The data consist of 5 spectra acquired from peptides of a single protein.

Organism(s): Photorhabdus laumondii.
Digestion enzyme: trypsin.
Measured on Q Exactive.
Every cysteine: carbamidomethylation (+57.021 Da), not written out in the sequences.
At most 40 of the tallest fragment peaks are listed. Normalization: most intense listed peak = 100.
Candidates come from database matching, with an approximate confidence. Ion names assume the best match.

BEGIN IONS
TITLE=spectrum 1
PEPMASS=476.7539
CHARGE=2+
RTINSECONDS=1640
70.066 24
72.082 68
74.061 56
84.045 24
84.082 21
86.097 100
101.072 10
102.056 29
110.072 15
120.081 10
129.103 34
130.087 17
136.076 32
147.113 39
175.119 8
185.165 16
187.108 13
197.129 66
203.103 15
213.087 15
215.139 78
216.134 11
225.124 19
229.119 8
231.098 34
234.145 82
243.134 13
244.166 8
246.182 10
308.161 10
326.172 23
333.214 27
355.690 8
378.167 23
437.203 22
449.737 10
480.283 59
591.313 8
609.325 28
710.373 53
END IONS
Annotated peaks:
- 147.113: y(1) +K
- 234.145: y(2) +S
- 333.214: y(3) +V
- 480.283: y(4) +F
- 609.325: y(5) +E
- 710.373: y(6) +T
- 355.690: y(6)++
- 243.134: b(2) +EL
- 129.103: y(1)-H2O
- 130.087: y(1)-NH3
- 216.134: y(2)-H2O
- 591.313: y(5)-H2O
- 225.124: b(2)-H2O
- 326.172: b(3)-H2O
- 102.056: a(1)
- 215.139: a(2)
- 187.108: int VS
- 203.103: int TE-CO
- 213.087: int TE-H2O
- 231.098: int TE
- 378.167: int TEF
- 72.082: imm. V
- 74.061: imm. T
- 84.045: imm. E-H2O
- 84.082: imm. K-NH3
- 86.097: imm. L/I
- 120.081: imm. F
Peptide: ELTEFVSK
Estimated confidence: 99%

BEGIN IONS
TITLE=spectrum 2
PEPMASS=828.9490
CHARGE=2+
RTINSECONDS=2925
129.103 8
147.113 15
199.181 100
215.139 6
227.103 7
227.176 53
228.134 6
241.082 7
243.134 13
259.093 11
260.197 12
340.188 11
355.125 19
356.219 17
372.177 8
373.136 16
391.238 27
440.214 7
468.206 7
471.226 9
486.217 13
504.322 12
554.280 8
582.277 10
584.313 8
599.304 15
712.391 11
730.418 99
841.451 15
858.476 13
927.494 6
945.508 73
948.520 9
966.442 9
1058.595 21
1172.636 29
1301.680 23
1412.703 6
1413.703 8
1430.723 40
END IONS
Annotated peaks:
- 147.113: y(1) +K
- 260.197: y(2) +L
- 391.238: y(3) +M
- 504.322: y(4) +I
- 730.418: y(6) +PE
- 858.476: y(7) +Q
- 945.508: y(8) +S
- 1058.595: y(9) +L
- 1172.636: y(10) +N
- 1301.680: y(11) +E
- 1430.723: y(12) +E
- 227.176: b(2) +II
- 356.219: b(3) +E
- 599.304: b(5) +EN
- 712.391: b(6) +L
- 129.103: y(1)-H2O
- 841.451: y(7)-NH3
- 1412.703: y(12)-H2O
- 1413.703: y(12)-NH3
- 582.277: b(5)-NH3
- 199.181: a(2)
- 215.139: int IE-CO
- 227.103: int PE
- 228.134: int NL
- 241.082: int EE-H2O
- 243.134: int IE
- 259.093: int EE
- 340.188: int PEI
- 355.125: int EEN-H2O
- 372.177: int IEE
- 373.136: int EEN
- 471.226: int PEIM
- 486.217: int IEEN
- 584.313: int PEIML
Peptide: IIEENLSQPEIMLK
Estimated confidence: 99%

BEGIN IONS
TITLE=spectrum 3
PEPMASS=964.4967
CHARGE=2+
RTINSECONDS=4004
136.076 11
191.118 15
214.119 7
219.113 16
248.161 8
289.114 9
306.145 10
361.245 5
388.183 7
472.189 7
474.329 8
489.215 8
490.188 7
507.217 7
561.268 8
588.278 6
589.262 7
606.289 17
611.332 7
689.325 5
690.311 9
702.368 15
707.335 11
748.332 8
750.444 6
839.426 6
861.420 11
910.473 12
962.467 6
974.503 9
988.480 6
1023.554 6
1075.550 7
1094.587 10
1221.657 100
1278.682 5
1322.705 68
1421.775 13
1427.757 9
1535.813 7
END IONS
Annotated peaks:
- 248.161: y(2) +TK
- 361.245: y(3) +L
- 474.329: y(4) +L
- 750.444: y(6) +FE
- 910.473: y(7) +C
- 1023.554: y(8) +L
- 1221.657: y(10) +PT
- 611.332: y(10)++
- 1322.705: y(11) +T
- 1421.775: y(12) +V
- 1535.813: y(13) +N
- 219.113: b(2) +AF
- 306.145: b(3) +S
- 507.217: b(5) +SN
- 606.289: b(6) +V
- 707.335: b(7) +T
- 489.215: b(5)-H2O
- 588.278: b(6)-H2O
- 589.262: b(6)-NH3
- 689.325: b(7)-H2O
- 690.311: b(7)-NH3
- 191.118: a(2)
- 214.119: int NV
- 289.114: int SSN
- 388.183: int SSNV
- 748.332: int PTLCFE
Peptide: AFSSNVTPTLCFELLTK
Estimated confidence: 99%

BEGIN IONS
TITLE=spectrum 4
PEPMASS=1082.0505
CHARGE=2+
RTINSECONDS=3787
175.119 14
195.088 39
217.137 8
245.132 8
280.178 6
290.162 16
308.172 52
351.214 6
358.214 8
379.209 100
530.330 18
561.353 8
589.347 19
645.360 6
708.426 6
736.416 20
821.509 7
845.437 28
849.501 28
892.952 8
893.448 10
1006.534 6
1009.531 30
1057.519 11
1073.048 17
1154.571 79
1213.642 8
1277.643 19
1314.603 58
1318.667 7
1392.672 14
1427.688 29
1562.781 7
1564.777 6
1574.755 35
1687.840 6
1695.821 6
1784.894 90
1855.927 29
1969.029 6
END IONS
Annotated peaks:
- 175.119: y(1) +R
- 530.330: y(4) +ELL
- 645.360: y(5) +D
- 845.437: y(7) +AE
- 1057.519: y(9) +PD
- 1154.571: y(10) +P
- 1314.603: y(11) +C
- 1427.688: y(12) +I
- 1574.755: y(13) +F
- 1687.840: y(14) +I
- 1784.894: y(15) +P
- 892.952: y(15)++
- 1855.927: y(16) +A
- 1969.029: y(17) +I
- 195.088: b(2) +HG
- 308.172: b(3) +I
- 379.209: b(4) +A
- 589.347: b(6) +PI
- 736.416: b(7) +F
- 849.501: b(8) +I
- 1009.531: b(9) +C
- 1318.667: b(12) +PPD
- 290.162: b(3)-H2O
- 280.178: a(3)
- 351.214: a(4)
- 561.353: a(6)
- 708.426: a(7)
- 821.509: a(8)
- 1073.048: p-H2O++
- 358.214: int PIF
- 893.448: y(15)++ iso1
Peptide: HGIAPIFICPPDAEDELLR
Estimated confidence: 99%

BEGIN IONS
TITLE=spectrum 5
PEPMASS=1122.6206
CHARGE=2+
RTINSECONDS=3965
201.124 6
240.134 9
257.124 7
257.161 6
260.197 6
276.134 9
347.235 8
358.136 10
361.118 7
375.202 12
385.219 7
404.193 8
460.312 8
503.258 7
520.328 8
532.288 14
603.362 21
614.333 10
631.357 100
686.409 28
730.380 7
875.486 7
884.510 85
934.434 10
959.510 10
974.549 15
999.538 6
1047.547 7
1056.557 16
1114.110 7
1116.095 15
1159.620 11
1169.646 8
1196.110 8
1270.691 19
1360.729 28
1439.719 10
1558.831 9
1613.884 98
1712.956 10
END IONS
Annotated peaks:
- 260.197: y(2) +LK
- 460.312: y(4) +LS
- 686.409: y(6) +PE
- 884.510: y(8) +PT
- 999.538: y(9) +D
- 1056.557: y(10) +G
- 1169.646: y(11) +L
- 1270.691: y(12) +T
- 1613.884: y(15) +PFV
- 1712.956: y(16) +V
- 257.161: b(2) +KQ
- 385.219: b(4) +GA
- 532.288: b(5) +F
- 631.357: b(6) +V
- 875.486: b(8) +PF
- 974.549: b(9) +V
- 1360.729: b(13)
- 1558.831: b(15) +PT
- 240.134: b(2)-NH3
- 614.333: b(6)-NH3
- 603.362: a(6)
- 1114.110: p-NH3++
- 201.124: int VT
- 257.124: int QGA
- 276.134: int GAF
- 375.202: int GAFV
- 404.193: int QGAF
Peptide: KQGAFVPFVTLGDPTPELSLK
Estimated confidence: 99%

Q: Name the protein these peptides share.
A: Tryptophan synthase alpha chain (trpA, Q7N485).

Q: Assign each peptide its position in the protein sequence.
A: KQGAFVPFVTLGDPTPELSLK (15-35), AFSSNVTPTLCFELLTK (71-87), HGIAPIFICPPDAEDELLR (146-164), IIEENLSQPEIMLK (240-253), ELTEFVSK (254-261).

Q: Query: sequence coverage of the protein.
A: 29%, that is 79 of 268 residues.